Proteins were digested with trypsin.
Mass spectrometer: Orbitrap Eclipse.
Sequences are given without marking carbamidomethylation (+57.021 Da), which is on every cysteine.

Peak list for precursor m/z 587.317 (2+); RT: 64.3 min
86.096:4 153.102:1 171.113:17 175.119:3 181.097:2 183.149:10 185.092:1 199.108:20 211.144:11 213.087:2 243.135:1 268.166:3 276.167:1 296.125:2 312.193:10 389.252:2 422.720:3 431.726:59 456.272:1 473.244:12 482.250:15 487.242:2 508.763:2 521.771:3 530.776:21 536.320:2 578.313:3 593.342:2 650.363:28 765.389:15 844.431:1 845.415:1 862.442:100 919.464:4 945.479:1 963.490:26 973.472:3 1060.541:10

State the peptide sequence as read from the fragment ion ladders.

Neutral mass 1172.619 Da (precursor m/z 587.317, 2+).

y ladder as read from the C-terminus, with water plus a proton (19.018) as the base:
y1 175.119: +156.101 = R
y2 276.167: +101.048 = T
y3 389.252: +113.085 = L/I
y4 536.320: +147.068 = F
y5 593.342: +57.022 = G
y6 650.363: +57.021 = G
y7 765.389: +115.026 = D
y8 862.442: +97.053 = P
y9 963.490: +101.048 = T
y10 1060.541: +97.051 = P
From the final y ion to the whole peptide (MH+): 113.09 = L/I

Stepping through the b ions from the N-terminus, beginning from a proton (1.007):
b2 211.144: +210.137 = maybe L/I + P; order not shown
b3 312.193: +101.049 = T

The peptide matched here is IPTPDGGFLTR; its mass is calculated as 1172.619 Da. The steps do not tell L from I, so the letters chosen there are not shown by the ladders.

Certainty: firm, 99%
Matched peaks: y8 = 862.442 | y8++ = 431.726 | y6 = 650.363 | y9 = 963.490 | y10++ = 530.776 | int PT = 199.108 | int PT-CO = 171.113 | y7 = 765.389 | y9++ = 482.250 | y9-H2O++ = 473.244 | b2 = 211.144 | b3 = 312.193 | a2 = 183.149 | y10 = 1060.541 | immonium L/I = 86.096 | y1 = 175.119 | p-H2O++ = 578.313 | y8-H2O++ = 422.720 | y10-H2O++ = 521.771 | int PD = 213.087 | y5 = 593.342 | y3 = 389.252 | int PT-H2O = 181.097 | y4 = 536.320 | int PD-CO = 185.092 | y2 = 276.167 | y8-NH3 = 845.415 | y9-H2O = 945.479 | y8-H2O = 844.431